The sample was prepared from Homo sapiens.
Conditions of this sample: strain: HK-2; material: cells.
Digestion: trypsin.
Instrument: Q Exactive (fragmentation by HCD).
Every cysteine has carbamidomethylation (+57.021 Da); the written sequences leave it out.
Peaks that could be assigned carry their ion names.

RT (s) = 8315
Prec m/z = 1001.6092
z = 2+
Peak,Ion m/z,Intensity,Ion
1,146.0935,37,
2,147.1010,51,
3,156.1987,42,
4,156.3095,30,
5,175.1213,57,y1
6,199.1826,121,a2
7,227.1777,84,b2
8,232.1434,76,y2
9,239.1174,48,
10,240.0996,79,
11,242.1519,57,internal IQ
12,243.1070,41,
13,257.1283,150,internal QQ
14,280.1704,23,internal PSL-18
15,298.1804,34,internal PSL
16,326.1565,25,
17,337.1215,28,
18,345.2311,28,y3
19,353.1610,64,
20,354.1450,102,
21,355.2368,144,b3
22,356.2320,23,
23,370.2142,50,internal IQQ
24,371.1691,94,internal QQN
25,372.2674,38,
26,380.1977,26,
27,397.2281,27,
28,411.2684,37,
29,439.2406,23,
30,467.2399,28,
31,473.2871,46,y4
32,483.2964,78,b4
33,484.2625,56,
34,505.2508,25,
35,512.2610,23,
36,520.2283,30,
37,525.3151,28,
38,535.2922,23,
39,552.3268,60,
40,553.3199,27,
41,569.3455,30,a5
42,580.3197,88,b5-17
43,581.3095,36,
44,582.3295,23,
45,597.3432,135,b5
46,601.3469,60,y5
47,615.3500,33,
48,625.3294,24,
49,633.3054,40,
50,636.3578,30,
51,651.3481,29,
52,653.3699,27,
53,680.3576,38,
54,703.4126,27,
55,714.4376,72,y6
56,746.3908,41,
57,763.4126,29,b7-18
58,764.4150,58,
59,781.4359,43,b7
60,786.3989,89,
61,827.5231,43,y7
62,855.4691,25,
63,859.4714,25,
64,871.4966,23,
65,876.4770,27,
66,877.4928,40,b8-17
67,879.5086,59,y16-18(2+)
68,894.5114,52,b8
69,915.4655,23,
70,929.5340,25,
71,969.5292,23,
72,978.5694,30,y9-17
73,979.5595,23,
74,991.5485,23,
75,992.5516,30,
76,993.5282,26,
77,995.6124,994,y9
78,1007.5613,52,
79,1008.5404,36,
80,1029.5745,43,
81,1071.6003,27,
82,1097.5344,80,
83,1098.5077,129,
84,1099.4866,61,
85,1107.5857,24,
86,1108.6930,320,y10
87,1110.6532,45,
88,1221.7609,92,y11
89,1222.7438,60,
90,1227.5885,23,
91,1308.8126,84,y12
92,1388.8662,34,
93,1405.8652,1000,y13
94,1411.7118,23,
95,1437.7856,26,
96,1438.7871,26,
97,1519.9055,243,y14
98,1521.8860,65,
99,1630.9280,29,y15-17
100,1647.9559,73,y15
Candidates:
#1 IIQQNPSLLPALLQQIGR (almost certain, 99%)
Modifications: none
Calculated mass: 2001.1735 Da
Backbone bonds with an ion: 15 of 17
Source protein: UV excision repair protein RAD23 homolog B (RAD23B, P54727)
Protein positions: 291-308
Protein's organism: Homo sapiens
Order not fixed by the main ion series: P10-A11